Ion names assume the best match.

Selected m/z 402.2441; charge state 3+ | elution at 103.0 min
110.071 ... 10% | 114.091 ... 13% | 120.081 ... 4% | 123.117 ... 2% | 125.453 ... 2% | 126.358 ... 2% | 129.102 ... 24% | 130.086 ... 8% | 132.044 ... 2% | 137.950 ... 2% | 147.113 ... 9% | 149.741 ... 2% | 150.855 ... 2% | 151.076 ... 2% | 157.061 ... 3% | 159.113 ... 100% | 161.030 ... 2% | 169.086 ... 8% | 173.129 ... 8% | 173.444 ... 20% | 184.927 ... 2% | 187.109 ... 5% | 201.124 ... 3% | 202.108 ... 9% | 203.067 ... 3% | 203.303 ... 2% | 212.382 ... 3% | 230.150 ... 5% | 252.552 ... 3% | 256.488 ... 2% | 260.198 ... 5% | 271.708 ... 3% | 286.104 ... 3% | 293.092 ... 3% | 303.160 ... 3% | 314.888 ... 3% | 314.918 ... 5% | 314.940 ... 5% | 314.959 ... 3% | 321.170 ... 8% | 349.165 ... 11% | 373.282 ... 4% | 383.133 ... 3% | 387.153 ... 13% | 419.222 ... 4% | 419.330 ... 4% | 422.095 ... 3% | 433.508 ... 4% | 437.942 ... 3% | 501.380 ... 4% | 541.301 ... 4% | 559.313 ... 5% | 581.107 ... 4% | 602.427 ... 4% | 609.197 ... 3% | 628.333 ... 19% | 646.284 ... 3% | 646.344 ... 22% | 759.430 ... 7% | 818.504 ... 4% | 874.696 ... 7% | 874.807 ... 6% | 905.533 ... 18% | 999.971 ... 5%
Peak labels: 147.113 = y(1), 260.198 = y(2), 373.282 = y(3), 501.380 = y(4), 602.427 = y(5), 818.504 = y(7), 905.533 = y(8), 187.109 = b(2), 129.102 = y(1)-H2O, 130.086 = y(1)-NH3, 159.113 = a(2)
Ranking:
  SVISDTTKLLK (99%)
Modified residues: none
Formula: C53H97N13O18
Calculated monoisotopic mass: 1203.7075 Da
Error: +2.5 ppm
Matched intensity: 40%
Bond coverage: 8 of 10
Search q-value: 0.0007
From protein: Phospholipid phosphatase-related protein type 3 (PLPPR3, Q6T4P5)
Location: 224-234
Taxon: Homo sapiens
Measured neutral mass: 1203.710 Da
Order not shown by the fragments: S1-V2, D5-T6

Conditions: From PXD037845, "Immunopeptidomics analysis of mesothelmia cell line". This one is from Homo sapiens. Cryomilled cells lysed in IGEPAL buffer; HLA-I complexes captured with W6/32 antibody, eluted with 10% acetic acid, RP-HPLC fractionated into 48 fractions concatenated to 10; nanoLC C18 Orbitrap Fusion DDA, HCD, no enzyme. The experiment did not involve protease digestion of the sample. Spectra were acquired on Orbitrap Fusion.